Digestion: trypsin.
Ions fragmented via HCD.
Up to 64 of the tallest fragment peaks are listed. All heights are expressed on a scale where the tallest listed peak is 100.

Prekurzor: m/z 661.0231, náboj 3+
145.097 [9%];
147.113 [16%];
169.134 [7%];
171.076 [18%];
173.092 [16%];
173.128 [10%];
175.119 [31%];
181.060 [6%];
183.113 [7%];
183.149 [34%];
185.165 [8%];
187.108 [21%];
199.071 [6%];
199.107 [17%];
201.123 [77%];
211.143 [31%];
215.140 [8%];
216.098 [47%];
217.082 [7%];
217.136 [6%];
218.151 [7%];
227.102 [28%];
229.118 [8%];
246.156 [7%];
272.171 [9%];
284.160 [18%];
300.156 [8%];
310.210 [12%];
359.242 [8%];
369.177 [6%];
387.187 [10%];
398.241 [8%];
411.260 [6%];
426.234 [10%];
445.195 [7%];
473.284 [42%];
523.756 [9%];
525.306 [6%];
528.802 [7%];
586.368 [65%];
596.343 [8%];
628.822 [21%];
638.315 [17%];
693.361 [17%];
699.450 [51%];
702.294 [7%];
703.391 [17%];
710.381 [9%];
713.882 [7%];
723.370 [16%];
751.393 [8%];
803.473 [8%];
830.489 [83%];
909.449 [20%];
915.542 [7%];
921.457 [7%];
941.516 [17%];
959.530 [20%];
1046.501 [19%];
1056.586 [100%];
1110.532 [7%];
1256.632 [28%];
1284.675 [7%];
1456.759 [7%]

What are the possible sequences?
TNPIVTANNPEMLLNLAR
Est. probability: 0.98

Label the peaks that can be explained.
m/z 145.097: TA-CO internal
m/z 173.092: TA internal
m/z 173.128: VT-CO internal
m/z 175.119: y(1)
m/z 183.113: VT-H2O internal
m/z 183.149: PI-CO internal
m/z 199.071: b(2)-NH3
m/z 199.107: PE-CO internal
m/z 201.123: VT internal
m/z 211.143: PI internal
m/z 216.098: b(2)
m/z 227.102: PE internal
m/z 246.156: y(2)
m/z 359.242: y(3)
m/z 398.241: a(4)
m/z 411.260: PIVT internal
m/z 426.234: b(4)
m/z 473.284: y(4)
m/z 525.306: b(5)
m/z 528.802: y(9)++
m/z 586.368: y(5)
m/z 596.343: PIVTAN internal
m/z 699.450: y(6)
m/z 830.489: y(7)
m/z 941.516: y(8)-H2O
m/z 959.530: y(8)
m/z 1056.586: y(9)
m/z 1284.675: y(11)
m/z 1456.759: y(13)

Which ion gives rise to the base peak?
The peak at m/z 1056.586 is the ion y(9), which here means the last 9 residues (PEMLLNLAR), charge 1+.

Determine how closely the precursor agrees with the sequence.
The calculated m/z equals 661.0227; accordingly, the error equals +0.6 ppm.